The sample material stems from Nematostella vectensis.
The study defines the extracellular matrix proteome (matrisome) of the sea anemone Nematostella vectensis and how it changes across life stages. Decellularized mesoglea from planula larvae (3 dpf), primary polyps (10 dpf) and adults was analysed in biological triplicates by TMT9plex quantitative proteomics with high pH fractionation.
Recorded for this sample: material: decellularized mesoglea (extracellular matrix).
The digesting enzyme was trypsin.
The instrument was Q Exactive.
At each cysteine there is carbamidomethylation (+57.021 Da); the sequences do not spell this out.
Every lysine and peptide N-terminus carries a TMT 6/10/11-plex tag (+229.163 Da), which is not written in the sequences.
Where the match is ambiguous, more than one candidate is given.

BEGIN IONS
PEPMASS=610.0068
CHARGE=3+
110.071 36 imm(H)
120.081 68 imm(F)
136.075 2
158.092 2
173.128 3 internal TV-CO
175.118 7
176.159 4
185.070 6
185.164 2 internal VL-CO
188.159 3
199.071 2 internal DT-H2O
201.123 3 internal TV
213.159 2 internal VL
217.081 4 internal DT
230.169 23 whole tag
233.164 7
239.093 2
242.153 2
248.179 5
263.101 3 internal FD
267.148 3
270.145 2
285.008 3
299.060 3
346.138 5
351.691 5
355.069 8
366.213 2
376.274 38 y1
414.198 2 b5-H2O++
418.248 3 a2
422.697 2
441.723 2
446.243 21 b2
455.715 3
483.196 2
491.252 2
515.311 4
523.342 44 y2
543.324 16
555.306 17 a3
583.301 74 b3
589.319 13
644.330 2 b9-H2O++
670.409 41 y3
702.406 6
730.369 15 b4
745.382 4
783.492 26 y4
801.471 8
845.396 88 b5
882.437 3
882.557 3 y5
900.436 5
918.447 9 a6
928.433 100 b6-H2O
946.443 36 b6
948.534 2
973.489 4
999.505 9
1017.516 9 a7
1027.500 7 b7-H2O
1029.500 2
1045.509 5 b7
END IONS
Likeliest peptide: SEHFDTVLFFK
How sure: very high
Modified residues: only the fixed ones | Chemical formula: C82[13C]8H132N16[15N]2O22 | Precursor error: +0.7 ppm | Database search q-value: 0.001 | Protein: DNA mismatch repair protein MutS-like N-terminal domain-containing protein (NEMVEDRAFT_v1g223231, A7T736) | Location: 101-111 | Protein's organism: Nematostella vectensis